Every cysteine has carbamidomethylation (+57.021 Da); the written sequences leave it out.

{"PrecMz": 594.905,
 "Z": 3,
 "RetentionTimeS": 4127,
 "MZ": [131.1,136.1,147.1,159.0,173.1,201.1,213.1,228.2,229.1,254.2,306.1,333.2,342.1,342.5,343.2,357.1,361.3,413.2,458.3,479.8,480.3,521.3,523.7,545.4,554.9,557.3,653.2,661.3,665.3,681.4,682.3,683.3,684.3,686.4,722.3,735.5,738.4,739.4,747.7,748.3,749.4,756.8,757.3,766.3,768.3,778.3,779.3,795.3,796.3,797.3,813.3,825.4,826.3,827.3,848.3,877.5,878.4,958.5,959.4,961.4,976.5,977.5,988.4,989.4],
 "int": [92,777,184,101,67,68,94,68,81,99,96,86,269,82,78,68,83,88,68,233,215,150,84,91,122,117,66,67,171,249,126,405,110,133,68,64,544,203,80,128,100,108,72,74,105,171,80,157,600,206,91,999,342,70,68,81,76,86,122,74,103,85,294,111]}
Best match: DCCNDCYLALEHGR - 0.85
Mods: only the fixed ones; Matched intensity: 28%; Cleavages seen: 3 of 13; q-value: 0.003; Source protein: Mediator of RNA polymerase II transcription subunit 13 (MED13, Q9UHV7); Location: 1227-1240; Species: Homo sapiens; Neutral mass: 1781.693 Da
Ion assignments:
y7	795.3
y8	958.5
y8 2+	479.8
b5	665.3
b7	988.4
b6 or y13-H2O 2+	825.4
immonium Y	136.1
b7 isotope	989.4

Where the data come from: Biological source: Homo sapiens. Cleavage enzyme: trypsin. Instrument = Orbitrap Fusion Lumos; fragmentation = HCD. The fragment scans are low resolution (about ±0.5 m/z).